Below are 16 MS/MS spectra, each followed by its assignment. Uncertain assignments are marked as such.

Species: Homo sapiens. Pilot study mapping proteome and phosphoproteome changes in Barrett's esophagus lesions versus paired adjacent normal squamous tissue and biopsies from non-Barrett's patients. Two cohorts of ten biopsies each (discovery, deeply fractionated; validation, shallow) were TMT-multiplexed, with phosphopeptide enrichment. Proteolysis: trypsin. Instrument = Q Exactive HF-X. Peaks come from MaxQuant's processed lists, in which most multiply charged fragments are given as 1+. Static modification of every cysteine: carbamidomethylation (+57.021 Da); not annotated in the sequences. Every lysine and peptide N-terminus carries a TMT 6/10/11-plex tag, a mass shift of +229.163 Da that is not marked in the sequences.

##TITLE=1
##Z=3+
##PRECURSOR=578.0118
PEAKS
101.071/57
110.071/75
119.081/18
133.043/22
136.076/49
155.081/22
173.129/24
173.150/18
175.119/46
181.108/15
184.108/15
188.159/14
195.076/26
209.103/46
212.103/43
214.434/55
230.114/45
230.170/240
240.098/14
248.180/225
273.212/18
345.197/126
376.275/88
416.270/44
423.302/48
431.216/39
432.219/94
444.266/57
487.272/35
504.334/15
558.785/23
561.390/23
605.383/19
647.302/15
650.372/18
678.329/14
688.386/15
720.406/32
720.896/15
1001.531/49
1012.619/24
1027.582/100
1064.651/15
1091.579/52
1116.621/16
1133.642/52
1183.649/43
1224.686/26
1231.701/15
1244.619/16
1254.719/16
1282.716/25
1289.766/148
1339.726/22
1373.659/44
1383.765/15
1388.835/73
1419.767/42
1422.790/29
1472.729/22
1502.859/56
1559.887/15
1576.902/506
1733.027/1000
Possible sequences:
1) DVPNKSGAEK - 0.90
Peaks accounted for: 230.170 (whole tag), 345.197 (b(1)), 376.275 (y(1)), 444.266 (b(2)), 416.270 (a(2)), 720.406 (y(5)), 1012.619 (b(5)), 1339.726 (b(9)-NH3)

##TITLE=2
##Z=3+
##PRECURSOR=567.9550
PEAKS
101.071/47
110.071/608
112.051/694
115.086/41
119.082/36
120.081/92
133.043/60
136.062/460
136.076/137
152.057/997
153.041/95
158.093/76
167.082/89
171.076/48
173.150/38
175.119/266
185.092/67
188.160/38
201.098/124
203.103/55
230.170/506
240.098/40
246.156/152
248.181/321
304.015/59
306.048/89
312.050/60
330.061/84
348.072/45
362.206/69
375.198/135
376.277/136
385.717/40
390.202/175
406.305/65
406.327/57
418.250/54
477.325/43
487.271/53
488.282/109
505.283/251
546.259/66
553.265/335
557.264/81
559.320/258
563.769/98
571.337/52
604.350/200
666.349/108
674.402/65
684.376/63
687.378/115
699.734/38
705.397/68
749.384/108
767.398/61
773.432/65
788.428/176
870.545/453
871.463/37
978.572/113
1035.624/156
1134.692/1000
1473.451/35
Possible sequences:
1) CYLTM(ox)TQALEAR - 0.99
Peaks accounted for: 230.170 (whole tag), 553.265 (b(2)), 175.119 (y(1)), 559.320 (y(5)), 788.428 (y(7)), 390.202 (b(1)), 246.156 (y(2)), 136.076 (immonium Y), 375.198 (y(3)), 687.378 (y(6)), 488.282 (y(4)), 749.384 (b(4)-H2O), 666.349 (b(3)), 158.093 (y(1)-NH3), 362.206 (a(1)), 767.398 (b(4)), 133.043 (immonium C(cam)), 101.071 (immonium Q), 871.463 (y(8)-CH4SO)

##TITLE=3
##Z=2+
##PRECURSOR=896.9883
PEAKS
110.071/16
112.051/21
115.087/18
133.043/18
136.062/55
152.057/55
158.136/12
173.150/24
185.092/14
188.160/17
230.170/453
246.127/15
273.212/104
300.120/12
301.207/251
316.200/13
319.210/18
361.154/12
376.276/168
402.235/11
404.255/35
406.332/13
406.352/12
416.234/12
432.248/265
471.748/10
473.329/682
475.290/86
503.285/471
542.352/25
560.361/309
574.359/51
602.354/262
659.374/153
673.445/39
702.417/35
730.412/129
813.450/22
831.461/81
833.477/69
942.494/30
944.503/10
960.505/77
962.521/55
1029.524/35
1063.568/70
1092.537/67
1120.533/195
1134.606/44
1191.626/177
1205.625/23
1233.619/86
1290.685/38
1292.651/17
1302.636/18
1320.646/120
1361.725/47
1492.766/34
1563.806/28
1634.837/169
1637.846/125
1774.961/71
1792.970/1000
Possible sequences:
1) AMAVGATECISPK - 0.99
Peaks accounted for: 1792.970 (prec), 473.329 (y(2)), 503.285 (b(3)), 230.170 (whole tag), 560.361 (y(3)), 432.248 (b(2)), 602.354 (b(4)), 301.207 (b(1)), 1120.533 (b(9)), 1191.626 (y(9)), 376.276 (y(1)), 659.374 (b(5)), 730.412 (b(6)), 1320.646 (b(11)), 273.212 (a(1)), 1233.619 (b(10)), 475.290 (a(3)), 831.461 (b(7)), 960.505 (b(8)), 1063.568 (y(7)), 833.477 (y(5)), 1092.537 (a(9)), 962.521 (y(6)), 574.359 (a(4)), 1361.725 (y(11)), 1134.606 (y(8)), 673.445 (y(4)), 1290.685 (y(10)), 404.255 (a(2)), 702.417 (a(6)), 1492.766 (y(12)), 942.494 (b(8)-H2O), 542.352 (y(3)-H2O), 1205.625 (a(10)), 813.450 (b(7)-H2O), 133.043 (immonium C(cam)), 1302.636 (b(11)-H2O), 1292.651 (a(11)), 185.092 (int SP), 361.154 (int CIS), 944.503 (y(6)-H2O)

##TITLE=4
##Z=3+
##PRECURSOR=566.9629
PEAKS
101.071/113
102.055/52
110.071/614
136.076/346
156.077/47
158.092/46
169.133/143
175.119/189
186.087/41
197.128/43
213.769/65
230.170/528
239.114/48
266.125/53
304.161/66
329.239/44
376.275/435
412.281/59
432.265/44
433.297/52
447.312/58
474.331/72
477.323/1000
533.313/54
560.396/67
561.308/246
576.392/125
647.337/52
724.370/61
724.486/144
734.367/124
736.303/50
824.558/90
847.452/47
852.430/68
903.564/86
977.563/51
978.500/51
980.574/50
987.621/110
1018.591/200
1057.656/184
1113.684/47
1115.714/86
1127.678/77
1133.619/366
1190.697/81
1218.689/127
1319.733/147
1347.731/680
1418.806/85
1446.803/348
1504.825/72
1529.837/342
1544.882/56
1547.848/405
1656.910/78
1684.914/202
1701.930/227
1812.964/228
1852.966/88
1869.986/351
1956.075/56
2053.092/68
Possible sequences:
1) TTEYQLSTLEER - 0.90
Peaks accounted for: 230.170 (whole tag), 136.076 (immonium Y), 561.308 (b(3)), 175.119 (y(1)), 734.367 (y(6)), 101.071 (immonium Q), 852.430 (b(5)), 304.161 (y(2)), 724.370 (b(4)), 533.313 (a(3)), 647.337 (y(5)), 102.055 (immonium E), 847.452 (y(7)), 158.092 (y(1)-NH3), 432.265 (b(2))

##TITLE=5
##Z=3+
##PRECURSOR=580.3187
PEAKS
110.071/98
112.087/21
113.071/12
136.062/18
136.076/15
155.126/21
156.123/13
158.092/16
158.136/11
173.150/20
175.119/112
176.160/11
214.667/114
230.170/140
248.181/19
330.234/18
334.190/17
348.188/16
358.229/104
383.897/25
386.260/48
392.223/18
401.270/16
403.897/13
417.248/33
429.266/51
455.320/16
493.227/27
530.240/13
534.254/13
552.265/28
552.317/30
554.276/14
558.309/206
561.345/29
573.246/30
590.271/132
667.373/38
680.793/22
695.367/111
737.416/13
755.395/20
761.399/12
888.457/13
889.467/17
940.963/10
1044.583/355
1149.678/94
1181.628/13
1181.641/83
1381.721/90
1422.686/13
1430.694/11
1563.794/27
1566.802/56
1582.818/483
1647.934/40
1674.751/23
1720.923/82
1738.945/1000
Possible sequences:
1) QAEHPKPSACR - 0.99
Peaks accounted for: 1738.945 (prec), 1044.583 (y(7)), 558.309 (b(3)), 230.170 (whole tag), 590.271 (y(5)), 175.119 (y(1)), 695.367 (b(4)), 358.229 (b(1)), 110.071 (immonium H), 1149.678 (b(6)), 1381.721 (y(10)), 1181.641 (y(8)), 429.266 (b(2)), 667.373 (a(4)), 573.246 (y(5)-NH3), 112.087 (immonium R-NH3), 330.234 (a(1)), 401.270 (a(2)), 348.188 (b(4)++), 158.092 (y(1)-NH3)

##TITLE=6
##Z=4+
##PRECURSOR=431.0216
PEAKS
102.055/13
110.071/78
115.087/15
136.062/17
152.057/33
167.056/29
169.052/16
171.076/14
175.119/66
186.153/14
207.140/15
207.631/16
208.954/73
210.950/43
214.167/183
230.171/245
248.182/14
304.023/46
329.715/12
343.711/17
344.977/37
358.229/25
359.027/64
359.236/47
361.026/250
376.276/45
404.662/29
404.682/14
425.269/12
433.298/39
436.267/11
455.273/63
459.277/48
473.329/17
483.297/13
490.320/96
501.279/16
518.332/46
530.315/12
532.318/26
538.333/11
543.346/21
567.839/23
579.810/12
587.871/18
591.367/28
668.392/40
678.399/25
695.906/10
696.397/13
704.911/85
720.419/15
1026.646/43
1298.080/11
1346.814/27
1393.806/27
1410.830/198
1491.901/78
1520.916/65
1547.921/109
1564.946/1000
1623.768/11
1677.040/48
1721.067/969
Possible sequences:
1) QTARKSTGGK - 0.90
Peaks accounted for: 1721.067 (prec), 230.171 (whole tag), 490.320 (y(3)), 459.277 (b(2)), 518.332 (y(6)++), 376.276 (y(1)), 1026.646 (b(5)-NH3), 433.298 (y(2)), 591.367 (y(4)), 1346.814 (y(9)-NH3), 358.229 (b(1)), 678.399 (y(5)), 587.871 (y(7)-NH3++), 343.711 (b(4)++), 530.315 (b(3))

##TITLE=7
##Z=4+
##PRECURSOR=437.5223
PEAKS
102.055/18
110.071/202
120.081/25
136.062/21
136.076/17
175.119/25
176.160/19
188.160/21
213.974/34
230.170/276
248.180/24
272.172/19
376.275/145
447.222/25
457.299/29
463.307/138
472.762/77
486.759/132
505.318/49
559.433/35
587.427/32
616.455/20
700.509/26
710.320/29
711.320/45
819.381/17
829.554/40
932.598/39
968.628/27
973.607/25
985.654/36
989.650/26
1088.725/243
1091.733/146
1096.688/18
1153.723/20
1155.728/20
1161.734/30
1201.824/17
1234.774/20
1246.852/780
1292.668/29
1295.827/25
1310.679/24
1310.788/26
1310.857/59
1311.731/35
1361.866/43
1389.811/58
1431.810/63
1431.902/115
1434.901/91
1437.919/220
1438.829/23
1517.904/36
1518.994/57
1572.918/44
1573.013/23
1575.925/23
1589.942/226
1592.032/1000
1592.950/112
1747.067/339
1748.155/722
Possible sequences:
1) KIERQEEK - 0.90
Peaks accounted for: 1747.067 (prec), 230.170 (whole tag), 376.275 (y(1)), 505.318 (y(2)), 829.554 (b(3)), 985.654 (b(4)), 559.433 (a(1)), 587.427 (b(1)), 968.628 (b(4)-NH3), 700.509 (b(2)), 1096.688 (b(5)-NH3), 102.055 (immonium E)

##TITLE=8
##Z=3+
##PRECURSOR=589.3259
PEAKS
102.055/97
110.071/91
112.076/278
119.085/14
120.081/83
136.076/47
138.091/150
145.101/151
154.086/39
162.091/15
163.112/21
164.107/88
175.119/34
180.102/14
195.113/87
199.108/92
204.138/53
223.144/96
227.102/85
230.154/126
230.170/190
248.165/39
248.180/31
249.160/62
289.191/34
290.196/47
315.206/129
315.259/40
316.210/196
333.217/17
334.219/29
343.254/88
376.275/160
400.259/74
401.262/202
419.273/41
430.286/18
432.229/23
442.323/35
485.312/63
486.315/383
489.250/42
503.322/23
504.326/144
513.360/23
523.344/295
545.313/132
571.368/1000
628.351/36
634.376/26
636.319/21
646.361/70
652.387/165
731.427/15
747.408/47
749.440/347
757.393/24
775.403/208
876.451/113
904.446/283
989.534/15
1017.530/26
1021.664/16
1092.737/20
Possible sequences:
1) ISDTEELPEFK - 0.99
Peaks accounted for: 749.440 (y(4)), 523.344 (y(2)), 904.446 (b(6)), 775.403 (b(5)), 230.170 (whole tag), 652.387 (y(3)), 376.275 (y(1)), 545.313 (b(3)), 876.451 (a(6)), 102.055 (immonium E), 343.254 (b(1)), 120.081 (immonium F), 646.361 (b(4)), 747.408 (a(5)), 315.259 (a(1)), 628.351 (b(4)-H2O), 634.376 (y(3)-H2O), 1017.530 (b(7)), 757.393 (b(5)-H2O), 430.286 (b(2)), 989.534 (a(7)), 731.427 (y(4)-H2O)

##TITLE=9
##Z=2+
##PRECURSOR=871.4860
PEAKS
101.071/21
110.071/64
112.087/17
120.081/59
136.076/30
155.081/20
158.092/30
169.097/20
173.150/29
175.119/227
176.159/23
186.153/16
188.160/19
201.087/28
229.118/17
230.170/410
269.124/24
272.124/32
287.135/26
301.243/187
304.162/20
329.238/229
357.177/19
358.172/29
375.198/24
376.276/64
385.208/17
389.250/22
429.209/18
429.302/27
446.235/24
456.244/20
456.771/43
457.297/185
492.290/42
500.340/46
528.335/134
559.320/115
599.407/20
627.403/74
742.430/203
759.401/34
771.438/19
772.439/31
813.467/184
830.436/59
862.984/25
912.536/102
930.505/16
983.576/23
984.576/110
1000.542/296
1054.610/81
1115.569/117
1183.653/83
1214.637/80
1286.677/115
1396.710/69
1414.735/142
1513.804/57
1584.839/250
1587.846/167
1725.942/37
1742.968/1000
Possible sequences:
1) VQAVDAVAAELAAER - 0.99
Peaks accounted for: 230.170 (whole tag), 1000.542 (y(10)), 329.238 (b(1)), 175.119 (y(1)), 742.430 (b(5)), 301.243 (a(1)), 457.297 (b(2)), 813.467 (b(6)), 528.335 (b(3)), 1115.569 (y(11)), 559.320 (y(5)), 912.536 (b(7)), 1183.653 (b(10)), 1054.610 (b(9)), 1214.637 (y(12)), 627.403 (b(4)), 1396.710 (y(14)-NH3), 830.436 (y(8)), 500.340 (a(3)), 759.401 (y(7)), 272.124 (int AAE), 158.092 (y(1)-NH3), 358.172 (y(3)-NH3), 201.087 (int AE), 429.302 (a(2)), 287.135 (y(2)-NH3), 375.198 (y(3)), 446.235 (y(4)), 983.576 (b(8)), 101.071 (immonium Q), 304.162 (y(2)), 599.407 (a(4)), 357.177 (int AVDA), 429.209 (y(4)-NH3), 112.087 (immonium R-NH3), 385.208 (int VDAV)

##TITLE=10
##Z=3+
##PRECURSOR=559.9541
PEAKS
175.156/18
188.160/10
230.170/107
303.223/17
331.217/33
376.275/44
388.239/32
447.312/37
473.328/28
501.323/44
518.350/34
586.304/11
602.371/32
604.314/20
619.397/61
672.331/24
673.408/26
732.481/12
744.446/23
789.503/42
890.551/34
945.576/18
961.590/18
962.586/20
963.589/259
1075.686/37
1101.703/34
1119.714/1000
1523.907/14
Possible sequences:
1) DTASLSTTPSESPR - 0.60
Peaks accounted for: 230.170 (whole tag), 672.331 (y(6)), 604.314 (b(4)), 586.304 (b(4)-H2O)

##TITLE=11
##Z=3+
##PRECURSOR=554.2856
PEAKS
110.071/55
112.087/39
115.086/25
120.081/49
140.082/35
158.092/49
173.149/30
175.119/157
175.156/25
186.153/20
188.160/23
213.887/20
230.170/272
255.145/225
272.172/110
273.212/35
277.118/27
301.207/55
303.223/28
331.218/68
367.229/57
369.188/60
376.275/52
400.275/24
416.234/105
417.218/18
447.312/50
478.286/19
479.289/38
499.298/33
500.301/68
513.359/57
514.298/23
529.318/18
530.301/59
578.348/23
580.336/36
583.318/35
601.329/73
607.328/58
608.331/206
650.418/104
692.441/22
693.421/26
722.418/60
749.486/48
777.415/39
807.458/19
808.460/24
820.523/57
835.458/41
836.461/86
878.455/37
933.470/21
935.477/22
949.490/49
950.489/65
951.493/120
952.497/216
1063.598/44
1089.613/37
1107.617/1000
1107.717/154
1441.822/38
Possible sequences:
1) HFSMGNEVLQNR - 0.90
Peaks accounted for: 230.170 (whole tag), 175.119 (y(1)), 601.329 (b(3)), 530.301 (y(4)), 367.229 (b(1)), 110.071 (immonium H), 120.081 (immonium F), 158.092 (y(1)-NH3), 112.087 (immonium R-NH3), 583.318 (b(3)-H2O), 514.298 (b(2)), 417.218 (y(3))

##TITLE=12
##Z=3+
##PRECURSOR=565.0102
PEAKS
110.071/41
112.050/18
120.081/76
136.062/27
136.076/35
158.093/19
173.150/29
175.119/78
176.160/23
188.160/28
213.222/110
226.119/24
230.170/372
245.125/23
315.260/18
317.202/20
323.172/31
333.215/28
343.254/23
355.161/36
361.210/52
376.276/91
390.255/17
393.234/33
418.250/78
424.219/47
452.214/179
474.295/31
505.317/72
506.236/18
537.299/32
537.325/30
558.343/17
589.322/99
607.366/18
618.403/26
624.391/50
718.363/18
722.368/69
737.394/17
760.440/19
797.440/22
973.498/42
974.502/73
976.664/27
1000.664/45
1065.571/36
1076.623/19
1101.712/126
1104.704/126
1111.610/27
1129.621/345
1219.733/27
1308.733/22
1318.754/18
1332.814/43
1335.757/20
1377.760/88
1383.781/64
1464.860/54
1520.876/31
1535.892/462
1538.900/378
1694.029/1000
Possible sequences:
1) MLDEKIEK - 0.90
Peaks accounted for: 230.170 (whole tag), 1104.704 (y(5)), 589.322 (b(3)), 376.276 (y(1)), 505.317 (y(2)), 361.210 (b(1)), 1332.814 (y(7)), 474.295 (b(2)), 333.215 (a(1)), 1219.733 (y(6)), 618.403 (y(3)), 718.363 (b(4))

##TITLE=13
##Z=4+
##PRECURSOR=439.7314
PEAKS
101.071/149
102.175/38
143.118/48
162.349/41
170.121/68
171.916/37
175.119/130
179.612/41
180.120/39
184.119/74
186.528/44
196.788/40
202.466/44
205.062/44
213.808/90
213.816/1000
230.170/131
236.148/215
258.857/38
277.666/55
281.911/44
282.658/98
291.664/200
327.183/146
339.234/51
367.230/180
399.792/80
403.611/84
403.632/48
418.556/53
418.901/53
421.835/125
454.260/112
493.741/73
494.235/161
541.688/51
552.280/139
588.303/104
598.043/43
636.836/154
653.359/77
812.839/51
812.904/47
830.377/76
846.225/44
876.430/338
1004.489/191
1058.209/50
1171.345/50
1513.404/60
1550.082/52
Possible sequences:
1) HSQAVQGQSEGSRR - 0.99
Peaks accounted for: 876.430 (y(8)), 291.664 (b(3)++), 1004.489 (y(9)), 367.230 (b(1)), 494.235 (y(9)-NH3++), 101.071 (immonium Q), 327.183 (b(4)++), 552.280 (y(10)++), 230.170 (whole tag), 175.119 (y(1)), 454.260 (b(2)), 282.658 (b(3)-H2O++), 653.359 (b(4)), 184.119 (b(1)++), 493.741 (y(9)-H2O++), 339.234 (a(1))

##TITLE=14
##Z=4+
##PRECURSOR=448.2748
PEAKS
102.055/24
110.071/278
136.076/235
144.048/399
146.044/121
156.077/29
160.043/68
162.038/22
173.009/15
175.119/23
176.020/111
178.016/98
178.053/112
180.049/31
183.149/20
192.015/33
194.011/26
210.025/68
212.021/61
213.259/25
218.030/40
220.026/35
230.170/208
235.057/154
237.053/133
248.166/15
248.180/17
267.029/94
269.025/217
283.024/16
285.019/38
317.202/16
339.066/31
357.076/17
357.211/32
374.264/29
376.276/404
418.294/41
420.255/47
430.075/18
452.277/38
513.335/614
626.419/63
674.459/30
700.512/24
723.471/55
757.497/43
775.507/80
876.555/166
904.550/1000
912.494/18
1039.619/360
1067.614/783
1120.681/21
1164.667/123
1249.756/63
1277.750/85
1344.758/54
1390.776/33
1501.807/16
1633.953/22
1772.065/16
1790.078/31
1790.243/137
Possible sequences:
1) SKTEYPLHK - 0.99
Peaks accounted for: 904.550 (b(4)), 1067.614 (b(5)), 513.335 (y(2)), 376.276 (y(1)), 1039.619 (a(5)), 110.071 (immonium H), 136.076 (immonium Y), 230.170 (whole tag), 876.555 (a(4)), 1164.667 (b(6)), 1277.750 (b(7)), 775.507 (b(3)), 626.419 (y(3)), 1249.756 (a(7)), 723.471 (y(4)), 757.497 (b(3)-H2O), 1790.078 (prec), 674.459 (b(2)), 102.055 (immonium E), 317.202 (b(1))

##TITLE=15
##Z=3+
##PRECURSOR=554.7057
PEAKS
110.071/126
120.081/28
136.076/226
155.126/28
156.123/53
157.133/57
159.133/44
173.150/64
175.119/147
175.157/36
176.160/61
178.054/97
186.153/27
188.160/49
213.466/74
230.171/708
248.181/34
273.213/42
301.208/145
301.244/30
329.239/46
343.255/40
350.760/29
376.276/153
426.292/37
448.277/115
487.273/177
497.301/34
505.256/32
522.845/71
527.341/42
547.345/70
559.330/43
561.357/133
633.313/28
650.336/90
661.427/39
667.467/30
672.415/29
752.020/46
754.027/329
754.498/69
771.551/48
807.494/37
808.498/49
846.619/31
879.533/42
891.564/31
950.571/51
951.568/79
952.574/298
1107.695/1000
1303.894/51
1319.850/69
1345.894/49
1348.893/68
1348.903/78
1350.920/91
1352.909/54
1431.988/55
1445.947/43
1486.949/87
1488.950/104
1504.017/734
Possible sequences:
1) IKAPVYKR - 0.90
Peaks accounted for: 230.171 (whole tag), 136.076 (immonium Y), 175.119 (y(1)), 1319.850 (y(7)), 771.551 (b(3)), 343.255 (b(1)), 426.292 (b(4)-NH3++), 891.564 (y(5)), 350.760 (b(2)++)

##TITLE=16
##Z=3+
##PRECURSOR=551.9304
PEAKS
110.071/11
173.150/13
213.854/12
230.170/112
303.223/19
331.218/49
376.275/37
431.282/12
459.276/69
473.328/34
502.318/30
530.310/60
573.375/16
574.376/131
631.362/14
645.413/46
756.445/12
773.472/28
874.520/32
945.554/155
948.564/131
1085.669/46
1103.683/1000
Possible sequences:
1) AESSSDEAVADTSR - 0.60
Peaks accounted for: 230.170 (whole tag)